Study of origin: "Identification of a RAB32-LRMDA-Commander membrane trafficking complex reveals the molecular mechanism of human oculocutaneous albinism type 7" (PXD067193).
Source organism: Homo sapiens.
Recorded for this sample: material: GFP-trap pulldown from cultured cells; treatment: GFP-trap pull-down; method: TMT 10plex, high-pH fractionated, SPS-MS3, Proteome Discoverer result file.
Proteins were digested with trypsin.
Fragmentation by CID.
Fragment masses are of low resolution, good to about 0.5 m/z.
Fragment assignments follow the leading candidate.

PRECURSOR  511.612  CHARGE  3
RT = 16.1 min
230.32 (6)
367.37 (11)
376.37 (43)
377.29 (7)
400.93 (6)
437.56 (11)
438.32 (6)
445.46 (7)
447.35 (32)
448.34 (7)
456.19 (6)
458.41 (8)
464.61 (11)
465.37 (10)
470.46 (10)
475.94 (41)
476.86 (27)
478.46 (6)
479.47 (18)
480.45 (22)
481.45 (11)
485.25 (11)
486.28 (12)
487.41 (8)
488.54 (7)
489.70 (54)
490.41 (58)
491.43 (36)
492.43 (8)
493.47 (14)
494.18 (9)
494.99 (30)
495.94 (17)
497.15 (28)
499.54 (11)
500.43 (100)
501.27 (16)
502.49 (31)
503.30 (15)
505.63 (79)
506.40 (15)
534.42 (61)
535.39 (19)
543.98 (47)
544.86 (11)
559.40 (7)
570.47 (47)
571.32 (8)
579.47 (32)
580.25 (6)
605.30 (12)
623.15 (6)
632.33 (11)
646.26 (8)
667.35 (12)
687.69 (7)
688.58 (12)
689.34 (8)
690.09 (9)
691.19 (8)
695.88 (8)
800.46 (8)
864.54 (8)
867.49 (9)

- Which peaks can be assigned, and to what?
  376.37	y1 +K(tmt)
447.35	y2 +A
534.42	y3 +S
605.30	y4 +A
367.37	y5(2+) +Q
559.40	b5
800.46	b7 +LQ
400.93	b7(2+)
500.43	b9(2+) +QA
543.98	b10(2+) +S
579.47	b11(2+) +A
570.47	b11-18(2+)
505.63	prec-18(3+)
377.29	y1 13C
448.34	y2 13C
535.39	y3 13C

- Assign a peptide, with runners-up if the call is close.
  RSEGELQQASAK(tmt) (confidence 98%)

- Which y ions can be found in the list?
  y1, y2, y3, y4 and y5.

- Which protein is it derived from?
  Golgin subfamily A member 4 (GOLGA4, Q13439), residues 788 to 799.

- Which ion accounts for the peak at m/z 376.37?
  m/z 376.37, ion y1, the last residue (K), charge 1+.